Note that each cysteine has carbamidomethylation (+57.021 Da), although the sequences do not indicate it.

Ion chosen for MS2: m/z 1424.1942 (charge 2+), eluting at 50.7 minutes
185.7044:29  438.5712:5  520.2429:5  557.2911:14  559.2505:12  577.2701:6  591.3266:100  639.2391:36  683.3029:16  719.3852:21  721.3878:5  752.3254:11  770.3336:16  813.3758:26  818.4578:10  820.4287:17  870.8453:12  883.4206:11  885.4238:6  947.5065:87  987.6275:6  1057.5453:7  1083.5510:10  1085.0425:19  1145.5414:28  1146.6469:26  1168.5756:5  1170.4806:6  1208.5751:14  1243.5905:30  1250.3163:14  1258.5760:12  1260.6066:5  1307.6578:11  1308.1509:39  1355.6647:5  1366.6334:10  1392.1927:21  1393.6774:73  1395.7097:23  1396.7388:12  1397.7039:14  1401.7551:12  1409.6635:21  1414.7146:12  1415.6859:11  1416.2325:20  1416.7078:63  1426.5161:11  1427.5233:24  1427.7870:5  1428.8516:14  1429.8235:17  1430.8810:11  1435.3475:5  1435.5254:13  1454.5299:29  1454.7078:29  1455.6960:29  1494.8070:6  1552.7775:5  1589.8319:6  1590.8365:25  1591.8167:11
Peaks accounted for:
591.3266  y5+
719.3852  y6+ +Q
818.4578  y7+ +V
947.5065  y8+ +E
1393.6774  y11+ +PYW
1589.8319  y13+ +PV
683.3029  b6+
770.3336  b7+ +S
883.4206  b8+ +L
1258.5760  b11+ +FNN
1454.7078  b13+ +PV
752.3254  b7-H2O+
1415.6859  p-NH3++
Best hit: AYYN[Deamidated]GISLFNNPVPYWEVQPATFR (moderate, 80%)
Precursor neutral mass: 2846.374 Da

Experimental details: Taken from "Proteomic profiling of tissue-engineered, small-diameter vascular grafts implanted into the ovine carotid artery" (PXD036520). Species: Ovis aries. The proteins were cleaved with trypsin. Instrument of acquisition: timsTOF Pro.